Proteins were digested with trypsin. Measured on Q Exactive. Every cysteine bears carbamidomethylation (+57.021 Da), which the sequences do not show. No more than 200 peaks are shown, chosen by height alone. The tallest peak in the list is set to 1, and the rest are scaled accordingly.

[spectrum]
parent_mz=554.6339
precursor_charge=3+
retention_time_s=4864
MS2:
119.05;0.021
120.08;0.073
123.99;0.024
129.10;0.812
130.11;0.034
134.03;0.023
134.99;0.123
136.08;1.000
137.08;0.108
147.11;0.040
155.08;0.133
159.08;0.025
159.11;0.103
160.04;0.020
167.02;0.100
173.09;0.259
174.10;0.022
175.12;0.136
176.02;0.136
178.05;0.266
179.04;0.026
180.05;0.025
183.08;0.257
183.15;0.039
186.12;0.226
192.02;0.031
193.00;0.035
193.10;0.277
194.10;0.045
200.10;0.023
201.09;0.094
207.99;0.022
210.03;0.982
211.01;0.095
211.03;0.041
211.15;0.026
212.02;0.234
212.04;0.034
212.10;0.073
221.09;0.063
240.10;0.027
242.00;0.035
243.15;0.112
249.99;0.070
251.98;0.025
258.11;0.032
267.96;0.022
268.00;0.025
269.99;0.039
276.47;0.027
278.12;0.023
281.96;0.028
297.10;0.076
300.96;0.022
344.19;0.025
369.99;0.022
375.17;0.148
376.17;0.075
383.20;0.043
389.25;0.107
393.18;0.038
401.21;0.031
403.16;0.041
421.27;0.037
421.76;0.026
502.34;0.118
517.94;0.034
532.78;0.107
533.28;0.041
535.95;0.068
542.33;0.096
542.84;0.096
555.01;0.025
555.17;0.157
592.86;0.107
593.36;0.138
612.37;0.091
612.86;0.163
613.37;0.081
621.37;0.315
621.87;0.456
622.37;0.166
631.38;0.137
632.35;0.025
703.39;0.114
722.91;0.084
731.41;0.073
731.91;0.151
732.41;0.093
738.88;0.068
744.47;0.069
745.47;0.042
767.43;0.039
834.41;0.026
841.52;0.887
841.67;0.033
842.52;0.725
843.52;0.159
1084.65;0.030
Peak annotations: 136.08 (imm(Y)), 137.08 (imm(Y)+i), 159.08 (int. GT), 173.09 (a2), 174.10 (a2+i), 175.12 (y1), 183.08 (b2-18), 183.15 (int. PL-28), 186.12 (y3-18^2), 193.10 (int. GY-28), 194.10 (int. GY-28+i), 201.09 (b2), 211.15 (int. PL), 221.09 (int. GY), 240.10 (b3-18), 243.15 (int. GGK), 258.11 (b3), 278.12 (int. GYG), 344.19 (int. TGGK), 389.25 (y3), 403.16 (b4-18), 421.27 (y7^2), 421.76 (y7^2+i), 502.34 (y4), 542.33 (y10^2), 542.84 (y10^2+i), 592.86 (y11^2), 593.36 (y11^2+i), 612.37 (y12-18^2), 612.86 (y12-17^2), 613.37 (y12-17^2+i), 621.37 (y12^2), 621.87 (y12^2+i), 622.37 (y12^2+2i), 631.38 (y5), 731.41 (y14^2), 744.47 (y6), 745.47 (y6+i), 841.52 (y7), 842.52 (y7+i), 843.52 (y7+2i)
Candidate: EAGYGTGGKPLEITIR 99%
Mods: none | Formula: C73H120N20O24 | Theoretical neutral mass: 1660.8784 Da | Intensity explained: 56% | Bonds covered: 11 of 15 | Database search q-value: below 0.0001 | Measured neutral mass: 1660.880 Da | Stretches of unproven order: E1-A2, G7-K9, T14-I15